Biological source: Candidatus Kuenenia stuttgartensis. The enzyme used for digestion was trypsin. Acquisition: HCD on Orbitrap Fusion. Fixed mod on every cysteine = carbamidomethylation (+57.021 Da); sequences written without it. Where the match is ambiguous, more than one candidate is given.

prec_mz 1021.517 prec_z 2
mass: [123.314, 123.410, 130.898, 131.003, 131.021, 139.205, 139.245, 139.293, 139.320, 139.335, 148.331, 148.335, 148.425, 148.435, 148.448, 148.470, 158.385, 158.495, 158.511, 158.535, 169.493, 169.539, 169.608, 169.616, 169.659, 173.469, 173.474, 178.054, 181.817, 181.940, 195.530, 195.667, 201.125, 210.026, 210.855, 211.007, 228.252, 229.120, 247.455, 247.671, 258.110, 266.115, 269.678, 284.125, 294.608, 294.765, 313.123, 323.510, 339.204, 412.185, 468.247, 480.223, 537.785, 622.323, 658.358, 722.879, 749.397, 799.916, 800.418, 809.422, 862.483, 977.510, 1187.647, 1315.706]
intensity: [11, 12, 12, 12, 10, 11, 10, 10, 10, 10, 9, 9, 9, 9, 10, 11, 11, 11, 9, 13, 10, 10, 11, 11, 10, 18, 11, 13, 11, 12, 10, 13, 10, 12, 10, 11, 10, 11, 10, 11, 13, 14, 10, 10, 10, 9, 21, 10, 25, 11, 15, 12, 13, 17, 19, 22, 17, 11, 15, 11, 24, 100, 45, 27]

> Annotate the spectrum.
313.123 → y(2)
229.120 → b(2)
749.397 → b(7)
862.483 → b(8)
977.510 → b(9)
537.785 → b(10)²⁺
1187.647 → b(11)
1315.706 → b(12)
658.358 → b(12)²⁺
722.879 → b(13)²⁺
799.916 → b(15)-H2O²⁺
201.125 → a(2)
339.204 → PLQ internal
468.247 → PLQE internal
480.223 → HNLD internal
800.418 → b(15)-H2O²⁺ iso1

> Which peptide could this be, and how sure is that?
- DIVGIHNLDPLQEATLMY 99%

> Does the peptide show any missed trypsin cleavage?
It has none.

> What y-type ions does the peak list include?
y2.

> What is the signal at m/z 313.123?
The annotation at m/z 313.123 is y(2), which stands for the last 2 residues (MY), charge 1+.